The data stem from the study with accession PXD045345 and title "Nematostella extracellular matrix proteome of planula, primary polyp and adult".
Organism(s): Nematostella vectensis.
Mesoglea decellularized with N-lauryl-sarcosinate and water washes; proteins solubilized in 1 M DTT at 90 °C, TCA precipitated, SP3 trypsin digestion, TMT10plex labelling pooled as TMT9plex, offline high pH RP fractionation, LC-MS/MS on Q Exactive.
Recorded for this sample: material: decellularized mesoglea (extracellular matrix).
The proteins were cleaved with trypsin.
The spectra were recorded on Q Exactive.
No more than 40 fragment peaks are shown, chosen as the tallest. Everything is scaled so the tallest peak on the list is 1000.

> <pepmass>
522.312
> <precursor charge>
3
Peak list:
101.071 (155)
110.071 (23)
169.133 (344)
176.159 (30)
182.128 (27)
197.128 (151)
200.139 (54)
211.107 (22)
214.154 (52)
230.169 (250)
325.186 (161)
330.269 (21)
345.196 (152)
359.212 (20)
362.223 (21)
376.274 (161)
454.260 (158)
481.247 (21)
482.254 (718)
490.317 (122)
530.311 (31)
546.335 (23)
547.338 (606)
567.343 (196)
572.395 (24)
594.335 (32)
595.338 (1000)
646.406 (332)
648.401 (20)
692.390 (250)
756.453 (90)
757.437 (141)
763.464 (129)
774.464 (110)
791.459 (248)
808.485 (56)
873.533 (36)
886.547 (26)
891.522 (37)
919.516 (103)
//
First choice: (tmt)-DHLPVQVGNK(tmt) (confidence 99%)
Modifications: a TMT 6/10/11-plex tag on the N-terminus and a TMT 6/10/11-plex tag on K10 | Elemental formula: C64[13C]8H119N17[15N]2O19 | Share of listed intensity explained: 91% | Protein: Calcium-transporting ATPase (NEMVEDRAFT_v1g166010, A7S3H9) | Location: 472-481 | Organism: Nematostella vectensis | Neutral mass: 1563.914 Da | Residues whose order the peaks leave open: none
Assigned peaks:
m/z 101.071: imm Q
m/z 110.071: imm H
m/z 169.133: int. PV-CO
m/z 197.128: int. PV
m/z 230.169: intact tag
m/z 325.186: int. PVQ
m/z 345.196: b1
m/z 376.274: y1
m/z 454.260: a2
m/z 482.254: b2
m/z 490.317: y2
m/z 530.311: y3-NH3
m/z 547.338: y3
m/z 567.343: a3
m/z 595.338: b3
m/z 646.406: y4
m/z 692.390: b4
m/z 757.437: y5-NH3
m/z 763.464: a5
m/z 774.464: y5
m/z 791.459: b5
m/z 873.533: y6
m/z 891.522: a6
m/z 919.516: b6